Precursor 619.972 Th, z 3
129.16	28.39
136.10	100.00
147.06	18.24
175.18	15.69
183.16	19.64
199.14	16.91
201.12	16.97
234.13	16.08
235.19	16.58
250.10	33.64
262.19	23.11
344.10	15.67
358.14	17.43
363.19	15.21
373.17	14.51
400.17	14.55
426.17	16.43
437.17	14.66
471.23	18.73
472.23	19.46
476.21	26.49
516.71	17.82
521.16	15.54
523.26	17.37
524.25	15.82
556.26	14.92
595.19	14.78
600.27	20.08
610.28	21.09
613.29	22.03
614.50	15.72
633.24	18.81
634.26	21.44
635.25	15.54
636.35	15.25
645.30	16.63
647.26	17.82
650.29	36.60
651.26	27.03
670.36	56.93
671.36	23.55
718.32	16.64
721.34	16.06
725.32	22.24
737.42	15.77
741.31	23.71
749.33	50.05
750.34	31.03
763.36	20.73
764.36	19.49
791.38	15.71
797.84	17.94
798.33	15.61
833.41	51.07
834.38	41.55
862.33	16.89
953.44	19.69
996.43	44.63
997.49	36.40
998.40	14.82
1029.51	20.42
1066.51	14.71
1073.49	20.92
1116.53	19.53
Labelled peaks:
136.10	immonium Y
147.06	y1
234.13	y2
250.10	a2
363.19	y3
476.21	y4
613.29	y5
633.24	b5-NH3
650.29	b5
670.36	y6
671.36	y6 13C
721.34	a6
749.33	b6
750.34	b6 13C
791.38	y13²⁺
833.41	y7
862.33	b7
996.43	y8
Sequence: NYKEDVIYYGHLESK [99%]
Molecular formula: C85H124N20O27 | Cleavages seen: 11 of 14 | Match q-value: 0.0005 | Species: Trichodesmium erythraeum | Measured neutral mass: 1856.894 Da | Order not shown by the fragments: N1-Y2, K3-D5

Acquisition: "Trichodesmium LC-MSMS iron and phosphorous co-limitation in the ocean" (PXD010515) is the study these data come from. The biological source of the sample is Trichodesmium erythraeum IMS101. Conditions of this sample: strain: IMS101. The digesting enzyme was trypsin. Instrument = Orbitrap Fusion. Low-resolution MS/MS; allow 0.5 m/z on fragment masses.